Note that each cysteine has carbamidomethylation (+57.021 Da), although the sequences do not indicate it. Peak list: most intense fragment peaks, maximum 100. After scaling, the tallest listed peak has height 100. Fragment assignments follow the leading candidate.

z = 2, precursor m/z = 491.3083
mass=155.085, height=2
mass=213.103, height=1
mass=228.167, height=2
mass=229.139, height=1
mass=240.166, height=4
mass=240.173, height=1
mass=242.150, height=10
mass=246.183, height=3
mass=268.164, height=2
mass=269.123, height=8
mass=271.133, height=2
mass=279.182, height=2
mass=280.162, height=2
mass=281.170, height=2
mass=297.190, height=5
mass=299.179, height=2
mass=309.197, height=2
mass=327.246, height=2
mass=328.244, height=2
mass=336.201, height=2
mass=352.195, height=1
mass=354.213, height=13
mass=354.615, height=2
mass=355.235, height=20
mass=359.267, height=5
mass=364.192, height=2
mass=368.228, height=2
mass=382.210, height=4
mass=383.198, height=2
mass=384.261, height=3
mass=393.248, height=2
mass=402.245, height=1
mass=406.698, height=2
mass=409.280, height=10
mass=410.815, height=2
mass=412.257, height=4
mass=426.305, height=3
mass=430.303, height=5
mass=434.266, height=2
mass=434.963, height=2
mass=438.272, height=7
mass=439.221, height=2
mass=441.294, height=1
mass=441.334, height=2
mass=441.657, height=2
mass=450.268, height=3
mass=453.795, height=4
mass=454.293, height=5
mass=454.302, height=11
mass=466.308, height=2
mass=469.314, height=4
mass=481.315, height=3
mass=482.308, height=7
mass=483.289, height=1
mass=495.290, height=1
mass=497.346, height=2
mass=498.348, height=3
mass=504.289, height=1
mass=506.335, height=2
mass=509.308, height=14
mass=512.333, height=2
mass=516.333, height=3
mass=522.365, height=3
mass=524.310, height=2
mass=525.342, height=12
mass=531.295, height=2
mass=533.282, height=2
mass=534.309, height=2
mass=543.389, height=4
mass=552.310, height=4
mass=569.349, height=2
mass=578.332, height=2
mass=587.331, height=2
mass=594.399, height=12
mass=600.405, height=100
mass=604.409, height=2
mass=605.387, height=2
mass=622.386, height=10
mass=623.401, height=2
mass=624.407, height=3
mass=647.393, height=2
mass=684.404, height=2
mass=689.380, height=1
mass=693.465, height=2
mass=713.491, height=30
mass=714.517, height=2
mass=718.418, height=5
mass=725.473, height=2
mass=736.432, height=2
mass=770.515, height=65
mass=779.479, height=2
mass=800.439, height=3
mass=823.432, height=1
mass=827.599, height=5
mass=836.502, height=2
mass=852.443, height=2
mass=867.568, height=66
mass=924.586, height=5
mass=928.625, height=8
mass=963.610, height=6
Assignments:
internal GLA	242.150
y_2	246.183
internal PGL	268.164
b_4	269.123
a_5	354.213
internal LGLA	355.235
y_3	359.267
b_5-H2O	364.192
b_5	382.210
y_4	430.303
internal PGLGL	438.272
y_10-NH3²⁺	454.293
precursor-H2O²⁺	482.308
internal PGLGLA	509.308
b_7-H2O	534.309
y_5	543.389
b_7	552.310
y_6	600.405
y_7	713.491
b_9-H2O	718.418
b_9	736.432
y_8	770.515
y_9	867.568
y_10	924.586
Leading candidate: GGPGLGLALVK, probability 99%
PTMs: none | Chemical formula: C45H80N12O12 | Precursor error: +0.2 ppm | Backbone bonds with an ion: 9 of 10 | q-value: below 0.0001 | Stretches of unproven order: V10-K11

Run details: Sample from Caulobacter vibrioides NA1000. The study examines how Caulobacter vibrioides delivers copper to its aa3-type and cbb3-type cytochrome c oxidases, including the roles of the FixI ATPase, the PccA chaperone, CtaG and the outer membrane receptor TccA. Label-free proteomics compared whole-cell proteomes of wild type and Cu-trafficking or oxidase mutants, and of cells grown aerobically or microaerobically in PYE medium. The proteins had been digested by trypsin. Acquired on timsTOF Pro.